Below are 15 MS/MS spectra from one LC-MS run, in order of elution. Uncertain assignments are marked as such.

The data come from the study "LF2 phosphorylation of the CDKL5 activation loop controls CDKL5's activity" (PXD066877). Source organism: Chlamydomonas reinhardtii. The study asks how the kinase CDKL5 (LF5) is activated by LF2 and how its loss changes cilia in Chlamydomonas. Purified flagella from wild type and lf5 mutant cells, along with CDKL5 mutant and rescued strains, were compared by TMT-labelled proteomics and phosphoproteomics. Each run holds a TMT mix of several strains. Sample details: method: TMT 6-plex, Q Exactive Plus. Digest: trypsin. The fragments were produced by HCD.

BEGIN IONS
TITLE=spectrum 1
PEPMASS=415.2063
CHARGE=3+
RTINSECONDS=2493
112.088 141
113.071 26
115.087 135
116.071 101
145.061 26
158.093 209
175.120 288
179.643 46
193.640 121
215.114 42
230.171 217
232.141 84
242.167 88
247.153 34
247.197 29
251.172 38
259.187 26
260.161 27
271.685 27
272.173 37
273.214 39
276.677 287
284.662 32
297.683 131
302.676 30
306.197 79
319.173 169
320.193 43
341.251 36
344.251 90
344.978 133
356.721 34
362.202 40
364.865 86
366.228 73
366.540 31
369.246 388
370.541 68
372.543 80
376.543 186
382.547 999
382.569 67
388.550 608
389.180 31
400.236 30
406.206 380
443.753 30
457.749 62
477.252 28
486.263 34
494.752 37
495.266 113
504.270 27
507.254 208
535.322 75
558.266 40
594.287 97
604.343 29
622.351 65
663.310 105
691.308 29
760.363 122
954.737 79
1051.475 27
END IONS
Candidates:
- [TMT6plex]-RPS[Phospho]STSSGR (0.99)
Modified residues: a TMT 6/10/11-plex tag on the N-terminus and phosphorylation on S3
From protein: Uncharacterized protein (CHLRE_16g656200v5, A0A2K3CT72)
Ion assignments: y1 (175.120), y2 (232.141), y3 (319.173), y4 (406.206), y5 (507.254), y6 (594.287), b1++ (193.640), b2++ (242.167), y1-NH3 (158.093), y2-NH3 (215.114), y4-NH3 (389.180), y7-H3PO4 (663.310), y8-H3PO4 (760.363), b3-H3PO4++ (276.677), b4-H3PO4++ (320.193), b7-H3PO4++ (457.749), b8-H2O (1051.475), b8-H3PO4++ (486.263), parent-H3PO4+++ (382.547), SG internal (145.061), imm. R-NH3 (112.088), tag ion (230.171)

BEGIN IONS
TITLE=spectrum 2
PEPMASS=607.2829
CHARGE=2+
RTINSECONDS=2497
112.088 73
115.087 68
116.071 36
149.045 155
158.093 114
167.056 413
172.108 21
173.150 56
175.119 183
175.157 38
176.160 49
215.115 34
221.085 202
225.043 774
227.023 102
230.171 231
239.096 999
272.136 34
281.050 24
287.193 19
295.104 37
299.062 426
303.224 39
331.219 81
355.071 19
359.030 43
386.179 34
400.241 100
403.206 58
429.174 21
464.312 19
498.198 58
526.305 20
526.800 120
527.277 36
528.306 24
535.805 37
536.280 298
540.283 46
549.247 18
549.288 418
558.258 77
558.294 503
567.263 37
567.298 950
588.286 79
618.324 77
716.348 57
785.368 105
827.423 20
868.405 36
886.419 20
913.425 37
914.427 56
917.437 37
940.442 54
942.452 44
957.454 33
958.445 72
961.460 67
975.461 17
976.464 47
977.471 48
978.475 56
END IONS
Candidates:
- [TMT6plex]-TS[Phospho]QGQGGGGR (0.99)
Modified residues: a TMT 6/10/11-plex tag on the N-terminus and phosphorylation on S2
From protein: DUF4476 domain-containing protein (CHLRE_10g424600v5, A0A2K3D9F4)
Ion assignments: y1 (175.119), y5 (403.206), y7 (588.286), y8 (716.348), b1 (331.219), y1-NH3 (158.093), y2-NH3 (215.115), y3-NH3 (272.136), y5-NH3 (386.179), y9-H3PO4 (785.368), b2-H3PO4 (400.241), b7-H3PO4 (827.423), a1 (303.224), parent-H3PO4++ (558.294), imm. R-NH3 (112.088), tag ion (230.171)

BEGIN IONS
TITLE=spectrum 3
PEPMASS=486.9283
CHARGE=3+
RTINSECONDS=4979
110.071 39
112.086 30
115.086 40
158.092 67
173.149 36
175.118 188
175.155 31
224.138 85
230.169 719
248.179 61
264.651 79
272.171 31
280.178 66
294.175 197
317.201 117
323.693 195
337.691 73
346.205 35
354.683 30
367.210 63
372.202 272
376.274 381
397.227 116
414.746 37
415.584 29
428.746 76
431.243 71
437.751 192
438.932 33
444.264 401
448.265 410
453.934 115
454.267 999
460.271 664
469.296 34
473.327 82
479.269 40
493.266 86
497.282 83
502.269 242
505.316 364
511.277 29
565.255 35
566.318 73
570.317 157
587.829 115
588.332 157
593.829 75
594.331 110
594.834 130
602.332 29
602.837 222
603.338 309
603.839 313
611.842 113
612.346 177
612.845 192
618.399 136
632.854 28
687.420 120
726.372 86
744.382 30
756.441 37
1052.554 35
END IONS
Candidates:
- [TMT6plex]-SNRSS[Phospho]LEK[TMT6plex] (0.95)
Modified residues: a TMT 6/10/11-plex tag on the N-terminus, phosphorylation on S5 and a TMT 6/10/11-plex tag on K8
From protein: Carbonic anhydrase (Cah6, Q6S7R9)
Ion assignments: y1 (376.274), y2 (505.316), y3 (618.399), b1 (317.201), b2 (431.243), b3++ (294.175), b4++ (337.691), y4-H3PO4 (687.420), b3-NH3 (570.317), b5-H3PO4++ (372.202), b6-H3PO4++ (428.746), b7-H3PO4++ (493.266), parent-H3PO4+++ (454.267), imm. R-NH3 (112.086), tag ion (230.169)

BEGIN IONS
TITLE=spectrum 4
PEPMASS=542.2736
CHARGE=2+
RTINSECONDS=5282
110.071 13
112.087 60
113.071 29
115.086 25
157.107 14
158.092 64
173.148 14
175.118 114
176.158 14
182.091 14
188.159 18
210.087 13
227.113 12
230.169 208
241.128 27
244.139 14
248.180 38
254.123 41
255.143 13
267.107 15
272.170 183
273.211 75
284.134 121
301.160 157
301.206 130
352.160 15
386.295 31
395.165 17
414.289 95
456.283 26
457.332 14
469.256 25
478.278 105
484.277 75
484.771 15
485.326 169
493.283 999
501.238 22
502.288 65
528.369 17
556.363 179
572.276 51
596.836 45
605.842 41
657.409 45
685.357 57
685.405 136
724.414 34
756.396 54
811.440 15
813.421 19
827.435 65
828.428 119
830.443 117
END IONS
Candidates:
- [TMT6plex]-ALAAEGS[Phospho]R (0.99)
Modified residues: a TMT 6/10/11-plex tag on the N-terminus and phosphorylation on S7
From protein: Ion transport domain-containing protein (CHLRE_09g397142v5, A0A2K3DEN8)
Ion assignments: y1 (175.118), b1 (301.206), b2 (414.289), b3 (485.326), b4 (556.363), b5 (685.405), y1-H2O (157.107), y1-NH3 (158.092), y2-H3PO4 (244.139), y3-H3PO4 (301.160), y5-H3PO4 (501.238), y6-H3PO4 (572.276), y7-H3PO4 (685.357), b6-H2O (724.414), b7-H3PO4 (811.440), a1 (273.211), a2 (386.295), a3 (457.332), a4 (528.369), a5 (657.409), parent-H3PO4++ (493.283), imm. R-NH3 (112.087), tag ion (230.169)

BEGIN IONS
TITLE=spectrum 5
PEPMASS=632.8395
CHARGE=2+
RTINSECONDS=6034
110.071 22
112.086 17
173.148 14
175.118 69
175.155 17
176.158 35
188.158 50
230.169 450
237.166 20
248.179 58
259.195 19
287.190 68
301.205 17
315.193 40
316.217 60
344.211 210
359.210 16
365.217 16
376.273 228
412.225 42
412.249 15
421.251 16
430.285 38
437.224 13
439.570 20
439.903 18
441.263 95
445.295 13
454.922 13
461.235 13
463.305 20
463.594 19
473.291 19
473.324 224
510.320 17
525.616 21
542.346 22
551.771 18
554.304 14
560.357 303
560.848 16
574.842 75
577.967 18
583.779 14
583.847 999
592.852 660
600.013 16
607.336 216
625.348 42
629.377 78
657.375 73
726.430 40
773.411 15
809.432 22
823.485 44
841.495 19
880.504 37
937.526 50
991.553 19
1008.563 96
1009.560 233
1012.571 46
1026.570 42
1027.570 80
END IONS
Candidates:
- [TMT6plex]-GGPPS[Phospho]PSK[TMT6plex] (0.99)
Modified residues: a TMT 6/10/11-plex tag on the N-terminus, phosphorylation on S5 and a TMT 6/10/11-plex tag on K8
From protein: Uncharacterized protein (CHLRE_12g538050v5, A0A2K3D5A7)
Ion assignments: y1 (376.273), y2 (463.305), y3 (560.357), y6++ (461.235), b1 (287.190), b2 (344.211), b3 (441.263), y2-H2O (445.295), y3-H2O (542.346), y4-H3PO4 (629.377), y4-H3PO4++ (315.193), y5-H3PO4 (726.430), y6-H3PO4 (823.485), y6-H3PO4++ (412.249), y7-H3PO4 (880.504), b5-H3PO4 (607.336), a1 (259.195), a2 (316.217), parent-H3PO4++ (583.847), tag ion (230.169)

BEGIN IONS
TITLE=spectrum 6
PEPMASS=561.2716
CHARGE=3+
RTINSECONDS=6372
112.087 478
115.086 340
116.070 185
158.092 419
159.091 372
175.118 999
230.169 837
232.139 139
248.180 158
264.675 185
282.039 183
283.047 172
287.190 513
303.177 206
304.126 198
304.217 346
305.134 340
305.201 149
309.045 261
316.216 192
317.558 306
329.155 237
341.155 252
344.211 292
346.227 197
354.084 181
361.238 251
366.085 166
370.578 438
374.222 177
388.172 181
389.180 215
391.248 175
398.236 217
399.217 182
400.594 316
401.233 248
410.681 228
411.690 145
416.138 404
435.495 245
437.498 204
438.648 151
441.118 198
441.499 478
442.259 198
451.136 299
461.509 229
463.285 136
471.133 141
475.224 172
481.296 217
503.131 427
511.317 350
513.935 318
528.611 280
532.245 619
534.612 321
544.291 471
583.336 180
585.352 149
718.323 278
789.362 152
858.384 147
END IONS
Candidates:
- [TMT6plex]-AARPTS[Phospho]AWGGGGER (0.95)
Modified residues: a TMT 6/10/11-plex tag on the N-terminus and phosphorylation on S6
From protein: Ion transport domain-containing protein (CHLRE_10g434600v5, A0A2K3DA34)
Ion assignments: y1 (175.118), y5 (475.224), y6 (532.245), y7 (718.323), y8 (789.362), b3++ (264.675), y1-NH3 (158.092), y9-H3PO4 (858.384), b3-NH3 (511.317), b6-H3PO4++ (398.236), parent-H3PO4+++ (528.611), imm. R-NH3 (112.087), imm. W (159.091), tag ion (230.169)

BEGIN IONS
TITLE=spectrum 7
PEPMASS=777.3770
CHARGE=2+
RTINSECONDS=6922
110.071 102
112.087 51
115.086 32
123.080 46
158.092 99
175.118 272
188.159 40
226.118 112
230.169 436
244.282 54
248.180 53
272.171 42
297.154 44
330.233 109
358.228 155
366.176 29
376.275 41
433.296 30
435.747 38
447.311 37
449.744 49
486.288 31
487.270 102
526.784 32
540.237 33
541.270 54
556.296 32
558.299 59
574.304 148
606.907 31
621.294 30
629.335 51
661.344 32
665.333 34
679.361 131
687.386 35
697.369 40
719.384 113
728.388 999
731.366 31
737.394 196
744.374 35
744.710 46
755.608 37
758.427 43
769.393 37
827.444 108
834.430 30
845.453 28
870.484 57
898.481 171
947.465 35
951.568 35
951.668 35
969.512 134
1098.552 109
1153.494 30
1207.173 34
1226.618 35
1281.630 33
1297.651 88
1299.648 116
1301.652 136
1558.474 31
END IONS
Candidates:
- [TMT6plex]-QESLAS[Phospho]APGAASR (0.99)
Modified residues: a TMT 6/10/11-plex tag on the N-terminus and phosphorylation on S6
From protein: Uncharacterized protein (CHLRE_16g682850v5, A0A2K3CUY1)
Ion assignments: y1 (175.118), y6 (558.299), y7 (629.335), b1 (358.228), b2 (487.270), b3 (574.304), b4 (687.386), b5 (758.427), y1-NH3 (158.092), y6-NH3 (541.270), y9-H3PO4 (769.393), y11-H3PO4 (969.512), y12-H3PO4 (1098.552), b3-H2O (556.296), b6-H3PO4 (827.444), b7-H3PO4 (898.481), a1 (330.233), parent-H3PO4++ (728.388), APG internal (226.118), APGA internal (297.154), imm. R-NH3 (112.087), tag ion (230.169)

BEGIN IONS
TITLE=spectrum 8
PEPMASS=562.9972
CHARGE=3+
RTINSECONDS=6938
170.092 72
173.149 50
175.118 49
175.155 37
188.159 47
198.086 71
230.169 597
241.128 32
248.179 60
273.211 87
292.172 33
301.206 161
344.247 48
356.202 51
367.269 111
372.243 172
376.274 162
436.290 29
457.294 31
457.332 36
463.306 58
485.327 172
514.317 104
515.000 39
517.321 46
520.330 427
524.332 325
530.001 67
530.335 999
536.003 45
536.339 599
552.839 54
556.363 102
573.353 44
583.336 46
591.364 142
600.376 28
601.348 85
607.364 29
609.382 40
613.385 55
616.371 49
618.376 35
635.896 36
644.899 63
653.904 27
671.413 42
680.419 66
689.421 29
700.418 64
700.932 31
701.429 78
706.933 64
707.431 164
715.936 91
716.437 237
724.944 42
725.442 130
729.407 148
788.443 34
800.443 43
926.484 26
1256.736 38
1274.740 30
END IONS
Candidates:
- [TMT6plex]-AALAGSSS[Phospho]K[TMT6plex]K[TMT6plex] (0.45)
- [TMT6plex]-AALAGSS[Phospho]SK[TMT6plex]K[TMT6plex] (0.45)
From protein: Uncharacterized protein (CHLRE_16g679700v5, A0A2K3CV68)
Ion assignments for the first candidate: y1 (376.274), y2++ (367.269), b1 (301.206), b2 (372.243), b3 (485.327), b4 (556.363), b5 (613.385), b6 (700.418), y6-H3PO4++ (517.321), y7-H3PO4++ (552.839), y8-H3PO4++ (609.382), y9-H3PO4++ (644.899), b9-H3PO4++ (607.364), a1 (273.211), a2 (344.247), a3 (457.332), parent-H3PO4+++ (530.335), tag ion (230.169)

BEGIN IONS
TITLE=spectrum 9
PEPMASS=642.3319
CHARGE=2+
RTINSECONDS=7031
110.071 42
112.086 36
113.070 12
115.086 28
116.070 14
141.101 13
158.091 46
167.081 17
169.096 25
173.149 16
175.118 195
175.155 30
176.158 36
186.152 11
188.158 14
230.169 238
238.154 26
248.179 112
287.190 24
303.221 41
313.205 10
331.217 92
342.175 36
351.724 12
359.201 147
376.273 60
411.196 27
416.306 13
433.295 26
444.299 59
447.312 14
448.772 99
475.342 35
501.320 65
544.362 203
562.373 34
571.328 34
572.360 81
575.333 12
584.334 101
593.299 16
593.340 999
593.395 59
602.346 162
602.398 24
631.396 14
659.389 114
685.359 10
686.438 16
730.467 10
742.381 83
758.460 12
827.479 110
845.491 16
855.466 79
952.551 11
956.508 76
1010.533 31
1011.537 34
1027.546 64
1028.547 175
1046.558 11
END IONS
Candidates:
- [TMT6plex]-TLGASVS[Phospho]PSR (0.99)
Modified residues: a TMT 6/10/11-plex tag on the N-terminus and phosphorylation on S7
From protein: Central pair complex 1 (CPC1, Q6J4H1)
Ion assignments: y1 (175.118), y3 (359.201), b1 (331.217), b2 (444.299), b3 (501.320), b4 (572.360), b5 (659.389), b6 (758.460), y1-NH3 (158.091), y3-NH3 (342.175), y7-H3PO4 (685.359), y8-H3PO4 (742.381), y9-H3PO4 (855.466), b7-H3PO4 (827.479), a1 (303.221), a2 (416.306), a4 (544.362), a5 (631.396), a6 (730.467), parent-H3PO4++ (593.340), imm. R-NH3 (112.086), tag ion (230.169)

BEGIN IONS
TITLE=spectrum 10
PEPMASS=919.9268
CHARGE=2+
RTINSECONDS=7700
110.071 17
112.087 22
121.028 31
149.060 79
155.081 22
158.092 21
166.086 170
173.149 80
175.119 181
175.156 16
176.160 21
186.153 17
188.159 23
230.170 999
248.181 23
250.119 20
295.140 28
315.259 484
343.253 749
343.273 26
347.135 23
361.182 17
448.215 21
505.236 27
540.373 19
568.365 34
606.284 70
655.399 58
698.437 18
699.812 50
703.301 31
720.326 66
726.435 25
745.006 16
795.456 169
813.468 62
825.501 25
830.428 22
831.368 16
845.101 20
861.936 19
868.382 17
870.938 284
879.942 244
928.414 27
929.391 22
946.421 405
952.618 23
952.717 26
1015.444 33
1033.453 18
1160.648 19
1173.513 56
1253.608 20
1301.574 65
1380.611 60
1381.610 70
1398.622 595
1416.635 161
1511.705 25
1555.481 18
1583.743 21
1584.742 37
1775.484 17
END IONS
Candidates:
- [TMT6plex]-LPGASAS[Phospho]PENTGSGER (0.99)
Modified residues: a TMT 6/10/11-plex tag on the N-terminus and phosphorylation on S7
From protein: Nephrocystin 3-like N-terminal domain-containing protein (CHLRE_12g512750v5, A0A2K3D2H6)
Ion assignments: y1 (175.119), y3 (361.182), y4 (448.215), y5 (505.236), y6 (606.284), y7 (720.326), y9 (946.421), b1 (343.253), b4 (568.365), b5 (655.399), b6 (726.435), y1-NH3 (158.092), y7-NH3 (703.301), y9-H2O (928.414), y9-NH3 (929.391), y10-H3PO4 (1015.444), y12-H3PO4 (1173.513), y14-H3PO4 (1301.574), y15-H3PO4 (1398.622), y15-H3PO4++ (699.812), b7-H3PO4 (795.456), a1 (315.259), a4 (540.373), a6 (698.437), parent-H3PO4++ (870.938), PG internal (155.081), imm. R-NH3 (112.087), tag ion (230.170)

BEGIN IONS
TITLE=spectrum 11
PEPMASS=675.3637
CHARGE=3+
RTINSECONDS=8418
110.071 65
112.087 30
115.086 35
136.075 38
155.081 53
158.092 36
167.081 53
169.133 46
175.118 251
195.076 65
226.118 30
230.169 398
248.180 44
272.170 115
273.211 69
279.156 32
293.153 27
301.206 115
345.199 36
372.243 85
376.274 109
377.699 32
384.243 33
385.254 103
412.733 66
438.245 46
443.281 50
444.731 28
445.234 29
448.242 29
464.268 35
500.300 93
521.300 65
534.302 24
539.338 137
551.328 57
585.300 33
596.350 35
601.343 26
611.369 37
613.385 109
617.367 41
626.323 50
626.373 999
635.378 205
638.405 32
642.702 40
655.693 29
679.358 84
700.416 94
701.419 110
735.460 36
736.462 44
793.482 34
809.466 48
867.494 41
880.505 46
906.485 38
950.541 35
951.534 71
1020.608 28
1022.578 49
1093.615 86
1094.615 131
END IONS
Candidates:
- [TMT6plex]-YATNLNPQK[TMT6plex]PS[Phospho]PR (0.90)
Modified residues: a TMT 6/10/11-plex tag on the N-terminus, a TMT 6/10/11-plex tag on K9 and phosphorylation on S11
From protein: Ion transport domain-containing protein (CHLRE_16g667350v5, A0A2K3CUI6)
Ion assignments: y1 (175.118), y2 (272.170), b2 (464.268), b4 (679.358), b6 (906.485), y1-NH3 (158.092), y4-H3PO4 (438.245), y7-H3PO4 (1020.608), parent-H3PO4+++ (642.702), imm. R-NH3 (112.087), imm. Y (136.075), tag ion (230.169)

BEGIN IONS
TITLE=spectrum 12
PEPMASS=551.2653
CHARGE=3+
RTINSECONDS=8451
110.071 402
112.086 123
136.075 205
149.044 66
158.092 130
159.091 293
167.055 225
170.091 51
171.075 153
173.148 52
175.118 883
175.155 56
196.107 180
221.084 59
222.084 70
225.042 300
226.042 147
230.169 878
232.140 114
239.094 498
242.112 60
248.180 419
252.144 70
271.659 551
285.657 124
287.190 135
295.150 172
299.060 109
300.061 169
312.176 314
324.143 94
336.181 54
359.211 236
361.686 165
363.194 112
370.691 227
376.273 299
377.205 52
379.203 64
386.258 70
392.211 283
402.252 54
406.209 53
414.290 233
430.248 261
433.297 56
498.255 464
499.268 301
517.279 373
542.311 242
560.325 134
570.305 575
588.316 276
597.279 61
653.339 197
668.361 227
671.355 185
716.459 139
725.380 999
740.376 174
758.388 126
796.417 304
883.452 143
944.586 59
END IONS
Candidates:
- [TMT6plex]-EASAT[Phospho]SAGGLWHR (0.90)
- [TMT6plex]-EAS[Phospho]ATSAGGLWHR (0.05)
Modified residues: a TMT 6/10/11-plex tag on the N-terminus and phosphorylation on T5
From protein: PAS domain-containing protein (CHLRE_10g427850v5, A0A2K3D9L6)
Ion assignments for the first candidate: y1 (175.118), y2 (312.176), y3 (498.255), y5 (668.361), y6 (725.380), y6++ (363.194), y7 (796.417), y8 (883.452), b1 (359.211), b2 (430.248), b3 (517.279), b4 (588.316), y1-NH3 (158.092), y2-NH3 (295.150), b3-H2O (499.268), b4-H2O (570.305), b5-H3PO4 (671.355), b6-H3PO4 (758.388), a2 (402.252), a4 (560.325), WH internal (324.143), imm. H (110.071), imm. R-NH3 (112.086), imm. W (159.091), tag ion (230.169)

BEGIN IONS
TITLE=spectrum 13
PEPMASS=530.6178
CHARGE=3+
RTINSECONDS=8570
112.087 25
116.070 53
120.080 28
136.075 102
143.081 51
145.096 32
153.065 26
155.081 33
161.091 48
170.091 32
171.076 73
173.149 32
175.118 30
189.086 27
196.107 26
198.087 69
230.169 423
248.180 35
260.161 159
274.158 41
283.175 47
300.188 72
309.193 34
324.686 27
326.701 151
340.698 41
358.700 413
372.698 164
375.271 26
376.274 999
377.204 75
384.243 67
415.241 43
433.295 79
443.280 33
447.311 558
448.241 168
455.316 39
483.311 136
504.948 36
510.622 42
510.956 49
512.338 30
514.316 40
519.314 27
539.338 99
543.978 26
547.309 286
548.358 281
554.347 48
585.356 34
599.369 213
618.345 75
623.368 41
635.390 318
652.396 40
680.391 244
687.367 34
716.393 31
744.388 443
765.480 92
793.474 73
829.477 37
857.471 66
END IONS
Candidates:
- [TMT6plex]-M[Oxidation]AVAS[Phospho]GLSTAK[TMT6plex] (0.99)
Modified residues: a TMT 6/10/11-plex tag on the N-terminus, oxidation on M1, phosphorylation on S5 and a TMT 6/10/11-plex tag on K11
Ion assignments: y1 (376.274), y2 (447.311), y3 (548.358), y4 (635.390), b1 (377.204), b2 (448.241), b3 (547.309), b4 (618.345), y4-H2O++ (309.193), b2-CH4SO (384.243), b3-CH4SO (483.311), b4-CH4SO (554.347), b5-H3PO4 (687.367), b6-H3PO4 (744.388), b7-H3PO4 (857.471), a3 (519.314), ST-CO internal (161.091), ST-H2O internal (171.076), ST internal (189.086), tag ion (230.169)

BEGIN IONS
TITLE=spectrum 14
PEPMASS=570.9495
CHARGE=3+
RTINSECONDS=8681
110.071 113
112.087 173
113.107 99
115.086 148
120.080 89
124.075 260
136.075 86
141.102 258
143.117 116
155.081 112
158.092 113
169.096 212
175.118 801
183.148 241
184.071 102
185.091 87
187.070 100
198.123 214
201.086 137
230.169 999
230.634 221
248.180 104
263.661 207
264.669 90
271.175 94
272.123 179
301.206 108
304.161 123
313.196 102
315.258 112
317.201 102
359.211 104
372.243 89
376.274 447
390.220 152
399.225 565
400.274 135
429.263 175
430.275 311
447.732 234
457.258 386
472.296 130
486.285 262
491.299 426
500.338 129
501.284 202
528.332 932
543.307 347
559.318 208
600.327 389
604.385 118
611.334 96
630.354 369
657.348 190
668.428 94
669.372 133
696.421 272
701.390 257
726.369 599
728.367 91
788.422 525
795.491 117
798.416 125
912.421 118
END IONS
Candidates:
- [TMT6plex]-AAGGGGGS[Phospho]VSAAEAAIR (0.98)
Modified residues: a TMT 6/10/11-plex tag on the N-terminus and phosphorylation on S8
From protein: Uncharacterized protein (CHLRE_02g097227v5, A0A2K3E239)
Ion assignments: y1 (175.118), y4 (430.275), y5 (559.318), y6 (630.354), y7 (701.390), y8 (788.422), b1 (301.206), b2 (372.243), b3 (429.263), b4 (486.285), b5 (543.307), b6 (600.327), b7 (657.348), y1-NH3 (158.092), y2-NH3 (271.175), b8-H3PO4 (726.369), AAE internal (272.123), imm. R-NH3 (112.087), tag ion (230.169)

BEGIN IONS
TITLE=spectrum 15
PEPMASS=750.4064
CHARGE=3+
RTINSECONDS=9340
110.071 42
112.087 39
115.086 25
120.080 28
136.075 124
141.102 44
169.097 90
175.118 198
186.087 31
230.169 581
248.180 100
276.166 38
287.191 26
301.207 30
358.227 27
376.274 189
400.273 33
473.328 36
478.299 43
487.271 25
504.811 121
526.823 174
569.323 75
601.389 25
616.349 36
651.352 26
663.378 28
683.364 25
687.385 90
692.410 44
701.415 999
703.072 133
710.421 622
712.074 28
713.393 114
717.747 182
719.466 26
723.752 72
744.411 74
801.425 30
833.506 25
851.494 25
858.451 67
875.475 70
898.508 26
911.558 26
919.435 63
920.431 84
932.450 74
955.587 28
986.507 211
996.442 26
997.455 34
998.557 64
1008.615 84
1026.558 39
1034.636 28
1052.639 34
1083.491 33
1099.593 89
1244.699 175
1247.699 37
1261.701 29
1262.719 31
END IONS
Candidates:
- [TMT6plex]-GLESAGGGQLPPVTS[Phospho]GRK[TMT6plex] (0.60)
- [TMT6plex]-GLESAGGGQLPPVT[Phospho]SGRK[TMT6plex] (0.40)
From protein: PF6 protein (CHLRE_10g434400v5, Q9ATK5)
Ion assignments for the first candidate: y1 (376.274), b1 (287.191), b2 (400.273), b4 (616.349), b5 (687.385), b6 (744.411), b7 (801.425), b8 (858.451), b9 (986.507), b10 (1099.593), y7-H3PO4 (955.587), y7-H3PO4++ (478.299), y8-H3PO4 (1052.639), y8-H3PO4++ (526.823), parent-H3PO4+++ (717.747), AGG internal (186.087), imm. R-NH3 (112.087), tag ion (230.169)